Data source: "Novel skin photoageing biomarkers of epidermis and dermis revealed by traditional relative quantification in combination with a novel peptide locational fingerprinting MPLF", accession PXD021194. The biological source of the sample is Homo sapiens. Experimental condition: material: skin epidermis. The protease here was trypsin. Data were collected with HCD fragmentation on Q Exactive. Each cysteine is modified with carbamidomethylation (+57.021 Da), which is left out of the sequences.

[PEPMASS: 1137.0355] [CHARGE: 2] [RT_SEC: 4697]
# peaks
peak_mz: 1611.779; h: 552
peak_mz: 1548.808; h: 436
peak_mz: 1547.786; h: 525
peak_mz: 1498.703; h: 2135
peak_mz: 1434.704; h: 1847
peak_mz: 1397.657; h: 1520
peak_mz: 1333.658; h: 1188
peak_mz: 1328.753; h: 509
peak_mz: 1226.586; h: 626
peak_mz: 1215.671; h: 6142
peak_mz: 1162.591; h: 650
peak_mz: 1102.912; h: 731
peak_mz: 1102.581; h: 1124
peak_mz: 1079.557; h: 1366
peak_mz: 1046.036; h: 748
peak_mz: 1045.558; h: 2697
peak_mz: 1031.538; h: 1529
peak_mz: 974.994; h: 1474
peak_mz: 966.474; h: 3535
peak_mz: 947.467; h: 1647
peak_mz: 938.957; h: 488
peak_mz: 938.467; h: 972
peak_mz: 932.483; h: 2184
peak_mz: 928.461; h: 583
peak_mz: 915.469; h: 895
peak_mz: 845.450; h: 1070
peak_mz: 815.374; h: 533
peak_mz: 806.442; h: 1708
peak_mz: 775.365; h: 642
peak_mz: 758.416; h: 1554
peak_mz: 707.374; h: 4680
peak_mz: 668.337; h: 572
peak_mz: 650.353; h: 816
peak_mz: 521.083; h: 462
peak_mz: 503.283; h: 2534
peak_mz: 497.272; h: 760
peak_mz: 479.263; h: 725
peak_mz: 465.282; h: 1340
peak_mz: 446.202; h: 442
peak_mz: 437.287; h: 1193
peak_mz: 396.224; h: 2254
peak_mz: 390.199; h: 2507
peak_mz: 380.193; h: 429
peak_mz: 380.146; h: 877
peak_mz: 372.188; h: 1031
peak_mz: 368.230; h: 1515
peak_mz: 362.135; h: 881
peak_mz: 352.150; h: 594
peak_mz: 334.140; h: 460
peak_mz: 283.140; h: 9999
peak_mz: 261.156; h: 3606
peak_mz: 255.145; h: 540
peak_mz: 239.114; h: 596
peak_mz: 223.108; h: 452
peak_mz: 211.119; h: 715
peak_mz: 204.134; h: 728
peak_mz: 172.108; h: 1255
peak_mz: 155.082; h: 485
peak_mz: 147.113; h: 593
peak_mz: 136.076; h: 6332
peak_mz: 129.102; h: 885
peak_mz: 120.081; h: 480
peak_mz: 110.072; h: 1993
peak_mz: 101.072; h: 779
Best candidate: (ac)-SSYPGQITGNM(ox)ICVGFLEGGK
Posterior probability: 65%
Competing matches: other, probability 35%
What each peak is:
101.072 imm. Q
120.081 imm. F
129.102 y1-H2O
136.076 imm. Y
147.113 y1
155.082 int(PG)
204.134 y2
261.156 y3
283.140 int(PGQ)
352.150 a3
362.135 b3-H2O
372.188 y4-H2O
380.146 b3
390.199 y4
396.224 int(PGQI)
446.202 int(YPGQ)
497.272 int(PGQIT)
503.283 y5
650.353 y6
707.374 y7
775.365 b7
806.442 y8
915.469 y18-CH4SO²⁺
938.467 y18-H2O²⁺
938.957 y18-NH3²⁺
947.467 y18²⁺
966.474 y9
1079.557 y10
1162.591 y11-CH4SO
1226.586 y11
1333.658 y13-CH4SO
1397.657 y13
1434.704 y14-CH4SO
1498.703 y14
1547.786 y15-CH4SO
1611.779 y15